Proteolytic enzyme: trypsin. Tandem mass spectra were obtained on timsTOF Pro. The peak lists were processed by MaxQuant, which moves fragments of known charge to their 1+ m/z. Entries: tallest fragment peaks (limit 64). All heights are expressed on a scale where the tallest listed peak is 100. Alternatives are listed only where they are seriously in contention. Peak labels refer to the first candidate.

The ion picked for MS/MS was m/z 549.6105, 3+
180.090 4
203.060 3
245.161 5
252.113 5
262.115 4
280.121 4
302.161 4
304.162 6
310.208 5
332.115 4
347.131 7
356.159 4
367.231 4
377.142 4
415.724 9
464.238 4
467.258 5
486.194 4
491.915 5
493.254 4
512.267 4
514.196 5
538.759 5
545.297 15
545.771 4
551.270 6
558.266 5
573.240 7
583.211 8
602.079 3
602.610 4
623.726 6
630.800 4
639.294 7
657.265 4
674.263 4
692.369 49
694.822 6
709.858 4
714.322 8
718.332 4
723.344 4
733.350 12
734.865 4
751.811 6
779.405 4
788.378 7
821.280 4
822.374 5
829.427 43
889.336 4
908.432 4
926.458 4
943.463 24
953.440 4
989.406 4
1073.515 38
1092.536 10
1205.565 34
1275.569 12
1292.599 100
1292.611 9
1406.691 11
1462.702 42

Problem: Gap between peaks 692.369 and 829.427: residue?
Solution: Gap 137.058: histidine (H), residue mass 137.059.

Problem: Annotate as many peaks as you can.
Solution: 304.162 = y2 +ER, 545.297 = y4 +QI, 692.369 = y5 +F, 829.427 = y6 +H, 943.463 = y7 +N, 545.771 = y8++ +F, 1205.565 = y9 +N[Deamidated], 1292.599 = y10 +S, 1462.702 = y12 +GI, 1073.515 = y8-NH3, 1275.569 = y10-NH3, 694.822 = y11-NH3++, 723.344 = y12-NH3++, 262.115 = FN internal, 377.142 = N[Deamidated]FN internal

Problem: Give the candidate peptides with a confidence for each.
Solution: ALGISN[Deamidated]FNHFQIER, probability 98%